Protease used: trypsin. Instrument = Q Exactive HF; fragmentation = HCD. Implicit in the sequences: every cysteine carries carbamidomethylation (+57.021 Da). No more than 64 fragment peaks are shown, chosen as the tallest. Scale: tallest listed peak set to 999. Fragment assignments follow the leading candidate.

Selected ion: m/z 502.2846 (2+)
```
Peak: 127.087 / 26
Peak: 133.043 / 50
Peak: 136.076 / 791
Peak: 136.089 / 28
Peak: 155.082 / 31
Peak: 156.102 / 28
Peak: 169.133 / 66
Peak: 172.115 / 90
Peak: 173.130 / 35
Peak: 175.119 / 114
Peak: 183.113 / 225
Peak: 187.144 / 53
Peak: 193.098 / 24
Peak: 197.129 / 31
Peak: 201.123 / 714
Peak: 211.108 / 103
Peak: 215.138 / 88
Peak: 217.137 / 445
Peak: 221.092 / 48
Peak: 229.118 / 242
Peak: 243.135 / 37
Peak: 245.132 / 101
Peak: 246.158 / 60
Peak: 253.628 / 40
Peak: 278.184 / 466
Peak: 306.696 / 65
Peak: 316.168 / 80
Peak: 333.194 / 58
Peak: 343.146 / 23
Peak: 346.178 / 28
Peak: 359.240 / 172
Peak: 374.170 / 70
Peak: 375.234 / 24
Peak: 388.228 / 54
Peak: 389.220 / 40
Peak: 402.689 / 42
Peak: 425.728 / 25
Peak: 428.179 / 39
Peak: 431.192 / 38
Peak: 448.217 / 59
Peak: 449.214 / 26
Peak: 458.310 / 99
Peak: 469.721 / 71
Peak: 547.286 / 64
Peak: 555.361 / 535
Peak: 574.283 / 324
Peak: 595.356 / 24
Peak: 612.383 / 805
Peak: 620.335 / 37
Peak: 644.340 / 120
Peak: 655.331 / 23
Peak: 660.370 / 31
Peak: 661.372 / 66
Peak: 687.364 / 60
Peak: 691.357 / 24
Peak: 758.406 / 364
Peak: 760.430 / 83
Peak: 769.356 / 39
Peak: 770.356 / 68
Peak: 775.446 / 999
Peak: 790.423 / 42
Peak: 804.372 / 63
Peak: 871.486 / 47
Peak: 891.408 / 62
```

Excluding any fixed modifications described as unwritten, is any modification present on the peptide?
Modifications to report: none.

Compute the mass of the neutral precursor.
1002.555 Da, calculated as (m/z − 1.00728) × 2.

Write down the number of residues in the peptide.
Its length is 9 residues.

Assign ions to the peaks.
  175.119 y(1) +R
  246.158 y(2) +A
  359.240 y(3) +L
  458.310 y(4) +V
  555.361 y(5) +P
  278.184 y(5)^2
  612.383 y(6) +G
  306.696 y(6)^2
  775.446 y(7) +Y
  388.228 y(7)^2
  229.118 b(2) +EV
  758.406 b(7)
  595.356 y(6)-17
  211.108 b(2)-18
  374.170 b(3)-18
  431.192 b(4)-18
  201.123 a(2)
  127.087 internal-GP-28
  155.082 internal-GP
  169.133 internal-PV-28
  193.098 internal-YG-28
  197.129 internal-PV
  221.092 internal-YG
  136.076 imm(Y)

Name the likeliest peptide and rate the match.
1. EVYGPVLAR 0.99

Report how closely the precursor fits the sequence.
The m/z should be 502.2822 in theory, so the error is +4.8 ppm.

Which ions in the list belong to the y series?
y1, y2, y3, y4, y5, y6 and y7.